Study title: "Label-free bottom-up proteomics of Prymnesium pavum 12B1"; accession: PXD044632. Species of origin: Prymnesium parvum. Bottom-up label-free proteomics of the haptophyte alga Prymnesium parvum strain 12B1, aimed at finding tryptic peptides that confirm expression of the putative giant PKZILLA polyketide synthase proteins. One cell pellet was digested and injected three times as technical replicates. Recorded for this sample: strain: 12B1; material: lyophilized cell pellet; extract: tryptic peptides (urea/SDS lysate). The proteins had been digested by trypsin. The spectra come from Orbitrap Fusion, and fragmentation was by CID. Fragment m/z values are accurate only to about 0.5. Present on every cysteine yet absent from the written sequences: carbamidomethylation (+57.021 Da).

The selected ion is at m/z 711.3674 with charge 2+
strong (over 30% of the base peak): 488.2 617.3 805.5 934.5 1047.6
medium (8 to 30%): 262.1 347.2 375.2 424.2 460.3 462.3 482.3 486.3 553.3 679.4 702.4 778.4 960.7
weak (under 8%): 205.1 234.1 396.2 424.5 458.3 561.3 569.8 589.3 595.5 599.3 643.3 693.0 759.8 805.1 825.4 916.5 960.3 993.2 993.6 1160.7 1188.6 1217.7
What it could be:
#1 M(+15.99)GGLLEPFVDISK - 99%
Modifications: oxidation on M1 | Theoretical neutral mass: 1420.7272 Da | Precursor mass error: -4.9 ppm | Matched intensity: 78% | Bonds covered: 8 of 12 | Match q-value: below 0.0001 | Observed mass: 1420.720 Da | Order not shown by the fragments: M1-G2, P7-F8, D10-I11, S12-K13
Assigned peaks: 805.5 y7; 934.5 y8; 1047.6 y9; 617.3 b6; 488.2 b5; 375.2 b4; 702.4 p-H2O 2+; 262.1 b3; 462.3 y4; 347.2 y3 or a4; 460.3 a5; 960.7 b9; 205.1 b2; 916.5 y8-H2O; 599.3 b6-H2O; 1188.6 b11; 589.3 a6; 561.3 y5; 1217.7 y11